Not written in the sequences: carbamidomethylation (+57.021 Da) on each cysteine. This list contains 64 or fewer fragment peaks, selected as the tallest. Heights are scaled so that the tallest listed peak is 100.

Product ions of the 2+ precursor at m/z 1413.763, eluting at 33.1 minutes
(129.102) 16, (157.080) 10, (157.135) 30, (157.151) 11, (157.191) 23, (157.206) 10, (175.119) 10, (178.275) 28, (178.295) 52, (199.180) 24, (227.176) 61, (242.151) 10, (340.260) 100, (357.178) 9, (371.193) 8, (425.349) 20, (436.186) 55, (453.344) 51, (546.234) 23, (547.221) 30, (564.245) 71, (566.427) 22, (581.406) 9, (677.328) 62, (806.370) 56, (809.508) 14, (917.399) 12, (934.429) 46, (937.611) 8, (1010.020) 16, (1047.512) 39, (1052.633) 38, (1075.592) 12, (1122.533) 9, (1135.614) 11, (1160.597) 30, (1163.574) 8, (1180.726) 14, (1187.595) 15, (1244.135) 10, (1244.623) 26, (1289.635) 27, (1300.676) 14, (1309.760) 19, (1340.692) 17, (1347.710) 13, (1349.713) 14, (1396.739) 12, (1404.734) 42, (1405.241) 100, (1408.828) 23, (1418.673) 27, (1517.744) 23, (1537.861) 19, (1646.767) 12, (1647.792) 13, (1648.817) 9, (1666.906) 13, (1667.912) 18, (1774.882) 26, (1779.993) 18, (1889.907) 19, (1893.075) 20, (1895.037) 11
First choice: LLLLLQDKDKEVEELLQEIQCEK
Posterior probability: 99%
PTMs: only the fixed ones
Chemical formula: C124H212N30O42S
Calculated monoisotopic mass: 2825.5096 Da
Matched intensity: 80%
Backbone bonds with an ion: 19 of 22
Observed mass: 2825.511 Da
Order taken from the database: Q6-D7, C21-E22
Interpreted peaks: 129.102: y1-H2O, 199.180: a2, 227.176: b2, 242.151: LQ internal, 340.260: b3, 357.178: LQD internal, 371.193: LQE internal, 425.349: a4, 436.186: y3, 453.344: b4, 546.234: y4-H2O, 547.221: y4-NH3, 564.245: y4, 566.427: b5, 677.328: y5, 806.370: y6, 809.508: b7, 917.399: y7-NH3, 934.429: y7, 937.611: b8, 1047.512: y8, 1052.633: b9, 1075.592: b18++, 1122.533: y18-NH3++, 1160.597: y9, 1180.726: b10, 1187.595: y19++, 1244.135: y20++, 1289.635: y10, 1300.676: y21++, 1309.760: b11, 1340.692: b22++, 1404.734: precursor-H2O++, 1405.241: precursor-NH3++, 1408.828: b12, 1418.673: y11, 1517.744: y12, 1537.861: b13, 1646.767: y13, 1666.906: b14, 1667.912: b14 13C, 1774.882: y14, 1779.993: b15, 1889.907: y15, 1893.075: b16

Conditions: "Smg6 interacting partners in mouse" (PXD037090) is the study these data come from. organism=Mus musculus. Experimental condition: material: chromatoid body from testis; genotype: control (Smg6 floxed, Ngn3-Cre negative); extract: DDX4 immunoprecipitation (chromatoid body isolation). Protease: trypsin. The peptide ions were fragmented by HCD; the mass spectrometer was LTQ Orbitrap Elite.